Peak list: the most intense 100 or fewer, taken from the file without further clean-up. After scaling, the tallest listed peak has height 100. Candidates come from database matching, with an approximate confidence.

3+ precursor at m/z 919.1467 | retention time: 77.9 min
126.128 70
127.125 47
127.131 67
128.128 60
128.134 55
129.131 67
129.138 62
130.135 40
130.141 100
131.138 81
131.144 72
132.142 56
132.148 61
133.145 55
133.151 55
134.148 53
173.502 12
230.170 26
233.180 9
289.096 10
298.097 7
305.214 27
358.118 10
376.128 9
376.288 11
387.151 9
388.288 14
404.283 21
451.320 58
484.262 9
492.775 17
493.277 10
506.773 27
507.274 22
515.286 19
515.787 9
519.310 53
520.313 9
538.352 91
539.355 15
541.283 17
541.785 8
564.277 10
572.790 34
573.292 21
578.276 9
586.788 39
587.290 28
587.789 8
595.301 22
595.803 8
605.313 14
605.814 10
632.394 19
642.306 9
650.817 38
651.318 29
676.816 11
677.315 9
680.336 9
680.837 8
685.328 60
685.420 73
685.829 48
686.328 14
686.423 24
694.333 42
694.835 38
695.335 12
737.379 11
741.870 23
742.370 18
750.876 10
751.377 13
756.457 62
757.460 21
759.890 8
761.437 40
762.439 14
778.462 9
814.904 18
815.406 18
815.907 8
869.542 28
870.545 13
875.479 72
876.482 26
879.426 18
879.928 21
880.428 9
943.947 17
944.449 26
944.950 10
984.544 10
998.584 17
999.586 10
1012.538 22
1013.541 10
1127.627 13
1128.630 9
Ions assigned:
reporter	130.141
y2	538.352
reporter	131.138
y3	685.420
b5	875.479
reporter	131.144
reporter	126.128
reporter	127.131
reporter	129.131
y4	756.457
reporter	129.138
reporter	132.148
reporter	128.128
b9-18(2+)	685.328
y1	451.320
reporter	132.142
reporter	128.134
reporter	133.145
reporter	133.151
reporter	134.148
b2	519.310
b9-18(2+) iso1	685.829
reporter	127.125
b9(2+)	694.333
b4	761.437
reporter	130.135
b7(2+)	586.788
b9(2+) iso1	694.835
b8(2+)	650.817
b8(2+) iso1	651.318
y5	869.542
b7(2+) iso1	587.290
whole tag	305.214
b6(2+)	506.773
b5 iso1	876.482
b13(2+) iso1	944.449
y3 iso1	686.423
b10-18(2+)	741.870
b6(2+) iso1	507.274
b6	1012.538
b1	404.283
y4 iso1	757.460
b12(2+) iso1	879.928
b3	632.394
b10-18(2+) iso1	742.370
b11(2+)	814.904
b12(2+)	879.426
b11(2+) iso1	815.406
y6	998.584
b13(2+)	943.947
y2 iso1	539.355
b4 iso1	762.439
b9-18(2+) iso2	686.328
b10(2+) iso1	751.377
y7	1127.627
y5 iso1	870.545
b9(2+) iso2	695.335
a1	376.288
b13(2+) iso2	944.950
internal-C(cam)Q	289.096
a6	984.544
b10(2+)	750.876
b6 iso1	1013.541
internal-C(cam)QS-18	358.118
y6 iso1	999.586
b12(2+) iso2	880.428
y7 iso1	1128.630
b8-17(2+)	642.306
b7-17(2+)	578.276
internal-QEE	387.151
b2 iso1	520.313
internal-C(cam)QS	376.128
b11(2+) iso2	815.907
b7(2+) iso2	587.789
internal-HC(cam)	298.097
Best hit: (tmtpro)-VDLENHC(cam)QSLQEELAFSK(tmtpro)
Est. probability: 99%
Next best: none found
Theoretical neutral mass: 2754.4144 Da
Share of listed intensity explained: 88%
Bonds covered: 17 of 17
Organism: Rattus norvegicus
Precursor neutral mass: 2754.418 Da

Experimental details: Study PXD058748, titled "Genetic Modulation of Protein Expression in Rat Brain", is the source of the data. organism=Rattus norvegicus. Sample conditions: material: whole brain. The proteins underwent trypsin digestion. MS/MS on Orbitrap Fusion, fragmentation by HCD.